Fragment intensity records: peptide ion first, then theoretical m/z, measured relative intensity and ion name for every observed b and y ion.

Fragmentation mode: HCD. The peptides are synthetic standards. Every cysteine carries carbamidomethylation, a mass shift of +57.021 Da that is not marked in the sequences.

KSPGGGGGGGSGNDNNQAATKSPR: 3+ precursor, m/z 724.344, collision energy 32
157.097 6 b3++
175.119 8 y1
216.134 27 b2
272.172 38 y2
294.677 4 y5++
330.195 8 y6++
359.204 75 y3
365.714 14 y7++
370.208 3 b4
400.188 1 b11++
427.230 2 b5
429.743 7 y8++
485.720 1 b13++
486.765 10 y9++
487.299 19 y4
543.234 8 b14++
543.786 24 y10++
588.346 44 y5
598.294 4 b8
600.255 5 b15++
601.300 8 y11++
655.316 4 b9
657.277 16 b16++
659.383 72 y6
686.832 9 y13++
712.337 11 b10
721.306 16 b17++
730.421 89 y7
756.825 5 b18++
758.859 7 y15++
787.369 8 y16++
799.369 8 b11
815.880 12 y17++
842.867 2 b20++
844.391 13 y18++
856.391 8 b12
858.479 25 y8
872.901 16 y19++
901.412 31 y20++
929.923 48 y21++
950.431 4 b22++
970.434 25 b13
972.522 14 y9
978.449 100 y22++
1021.965 28 y23++
1085.461 15 b14
1086.565 10 y10
1199.504 7 b15
1201.592 4 y11
1313.547 7 b16
1372.656 3 y13
1441.605 3 b17
1516.710 1 y15
1684.727 1 b20

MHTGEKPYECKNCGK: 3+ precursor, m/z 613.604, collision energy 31
147.113 2 y1
204.134 3 y2
269.107 91 b2
364.165 5 y3
370.154 11 b3
383.670 4 y6++
391.187 1 b7++
427.176 1 b4
472.718 2 b8++
478.208 7 y4
529.723 1 y8++
537.240 1 b9++
556.218 3 b5
578.250 13 y9++
606.303 4 y5
642.297 9 y10++
684.313 4 b6
706.818 2 y11++
735.329 28 y12++
738.324 1 b12++
766.333 11 y6
785.853 100 y13++
818.339 1 b13++
846.850 4 b14++
854.383 13 y14++
895.376 8 y7
944.429 1 b8
1058.439 4 y8
1073.472 1 b9
1155.492 22 y9
1283.587 1 y10

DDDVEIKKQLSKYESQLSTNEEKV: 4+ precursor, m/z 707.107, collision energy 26
118.086 13 y1
231.061 37 b2
246.181 21 y2
346.088 73 b3
360.182 7 y6++
375.224 16 y3
403.698 13 y7++
445.157 13 b4
460.240 12 y8++
504.266 11 y4
574.199 11 b5
592.812 8 b10++
593.632 5 b15+++
618.309 29 y5
636.318 31 b16+++
636.328 31 b11++
671.016 7 y17+++
674.013 27 b17+++
700.375 8 b12++
713.715 8 y18+++
719.357 48 y6
751.409 8 y19+++
774.720 4 b20+++
794.423 44 y20+++
806.389 100 y7
817.734 13 b21+++
821.402 9 y14++
827.446 32 y21+++
846.428 16 b14++
860.749 17 b22+++
865.789 39 y22+++
877.944 5 y15++
889.944 11 b15++
904.131 7 y23+++
919.473 30 y8
953.973 46 b16++
1010.515 16 b17++
1054.031 5 b18++

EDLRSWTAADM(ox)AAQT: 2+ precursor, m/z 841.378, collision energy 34
120.066 10 y1
245.077 8 b2
248.124 32 y2
319.161 2 y3
358.161 2 b3
390.198 3 y4
444.714 3 b7++
480.233 9 b8++
514.262 21 b4
515.751 6 b9++
573.265 36 b10++
601.294 10 b5
646.782 14 b11++
682.301 2 b12++
787.373 21 b6
888.421 31 b7
959.458 40 b8
1030.495 39 b9
1145.522 100 b10
1292.558 11 b11
1324.595 3 y12
1363.595 9 b12
1434.632 18 b13

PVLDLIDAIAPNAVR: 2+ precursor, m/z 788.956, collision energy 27
175.119 7 y1
197.128 49 b2
310.213 26 b3
345.224 2 y3
425.239 69 b4
538.324 62 b5
556.320 62 y5
627.357 77 y6
651.408 28 b6
690.896 3 y13++
740.430 40 y14++
740.441 40 y7
766.435 20 b7
811.478 36 y8
837.472 21 b8
926.505 100 y9
950.556 16 b9
1021.593 14 b10
1039.589 54 y10
1152.674 19 y11
1267.700 22 y12
1380.785 24 y13
1479.853 2 y14

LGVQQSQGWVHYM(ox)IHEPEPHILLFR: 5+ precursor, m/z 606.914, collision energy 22
171.113 14 b2
270.181 16 b3
331.223 4 y5++
398.240 8 b4
435.271 7 y3
448.279 100 y7++
526.298 10 b5
548.355 18 y4
561.327 19 y9++
604.315 26 y14+++
637.305 7 b16+++
650.001 12 y15+++
683.024 8 y16+++
692.344 8 b12++
712.670 66 b18+++
741.389 8 b7
745.051 7 y17+++
764.058 24 y18+++
798.410 8 b8
806.744 7 y19+++
835.755 8 y20+++

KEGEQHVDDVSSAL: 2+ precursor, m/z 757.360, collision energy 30
132.102 16 y1
203.139 36 y2
258.145 4 b2
290.171 10 y3
315.166 1 b3
377.203 12 y4
404.701 5 b7++
444.209 5 b4
462.215 11 b8++
476.271 3 y5
519.728 100 b9++
569.262 74 b10++
572.267 8 b5
591.298 1 y6
612.778 54 b11++
656.294 44 b12++
691.813 51 b13++
706.325 2 y7
709.326 21 b6
805.394 1 y8
808.395 24 b7
923.422 10 b8
942.453 6 y9
1038.449 19 b9
1070.511 1 y10
1137.517 24 b10
1224.549 10 b11
1256.575 2 y12
1311.581 5 b12
1382.618 2 b13
1385.618 1 y13

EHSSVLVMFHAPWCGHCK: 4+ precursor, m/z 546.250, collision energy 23
147.113 7 y1
251.116 16 y4++
267.109 32 b2
307.143 6 y2
331.131 4 y5++
376.701 11 b7++
433.855 6 y10+++
472.697 5 y7++
477.535 15 y11+++
501.224 28 y4
508.215 17 y8++
510.558 14 y12+++
548.253 6 y13+++
576.745 38 y9++
581.276 21 y14+++
619.803 10 b11++
639.297 100 y16+++
650.279 45 y10++
653.325 50 b6
661.254 12 y5
668.329 5 b12++
715.799 90 y11++
752.394 25 b7
761.369 13 b13++
765.334 63 y12++
821.876 23 y13++
871.410 6 y14++
944.387 18 y7